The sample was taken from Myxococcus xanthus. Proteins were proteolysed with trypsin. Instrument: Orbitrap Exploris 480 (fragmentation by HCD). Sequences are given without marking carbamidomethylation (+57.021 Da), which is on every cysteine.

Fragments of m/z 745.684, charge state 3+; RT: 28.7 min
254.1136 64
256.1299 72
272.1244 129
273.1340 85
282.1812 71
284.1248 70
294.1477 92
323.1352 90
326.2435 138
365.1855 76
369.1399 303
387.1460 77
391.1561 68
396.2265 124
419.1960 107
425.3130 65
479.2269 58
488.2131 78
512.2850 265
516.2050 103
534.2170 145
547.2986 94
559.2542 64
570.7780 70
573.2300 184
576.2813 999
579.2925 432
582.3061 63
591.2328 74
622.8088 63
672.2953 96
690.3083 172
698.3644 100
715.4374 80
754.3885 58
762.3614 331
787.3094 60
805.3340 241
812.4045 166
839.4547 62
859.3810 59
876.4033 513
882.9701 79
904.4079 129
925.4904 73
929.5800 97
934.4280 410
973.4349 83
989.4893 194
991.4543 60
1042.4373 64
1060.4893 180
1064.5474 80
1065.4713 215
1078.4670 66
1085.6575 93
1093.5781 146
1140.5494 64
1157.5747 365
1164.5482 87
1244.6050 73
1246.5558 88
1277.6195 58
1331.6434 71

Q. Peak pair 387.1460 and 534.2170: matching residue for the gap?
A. The gap is 147.0710, which matches phenylalanine (F), residue mass 147.0684.

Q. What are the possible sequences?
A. EAADFGVDVSSPAINWPNAM(+15.99)K
Confidence in the match: 99%

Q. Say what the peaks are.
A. [(294.1477, "y2"), (365.1855, "y3"), (479.2269, "y4"), (576.2813, "y5"), (762.3614, "y6"), (876.4033, "y7"), (989.4893, "y8"), (1157.5747, "y10"), (579.2925, "y10++"), (1244.6050, "y11"), (622.8088, "y11++"), (1331.6434, "y12"), (272.1244, "b3"), (387.1460, "b4"), (534.2170, "b5"), (591.2328, "b6"), (690.3083, "b7"), (805.3340, "b8"), (904.4079, "b9"), (1078.4670, "b11"), (1246.5558, "b13"), (512.2850, "y5-CH4SO"), (559.2542, "y5-NH3"), (698.3644, "y6-CH4SO"), (812.4045, "y7-CH4SO"), (859.3810, "y7-NH3"), (925.4904, "y8-CH4SO"), (1093.5781, "y10-CH4SO"), (1140.5494, "y10-NH3"), (570.7780, "y10-NH3++"), (254.1136, "b3-H2O"), (369.1399, "b4-H2O"), (516.2050, "b5-H2O"), (573.2300, "b6-H2O"), (672.2953, "b7-H2O"), (973.4349, "b10-H2O"), (256.1299, "SPA internal"), (282.1812, "PAI internal"), (396.2265, "PAIN internal"), (582.3061, "PAINW internal")]
Probably co-isolated: LVLVMPESMSVER (2+), giving b3 326.2435, b4 425.3130, y8 934.4280, y9 1065.4713, y11 1277.6195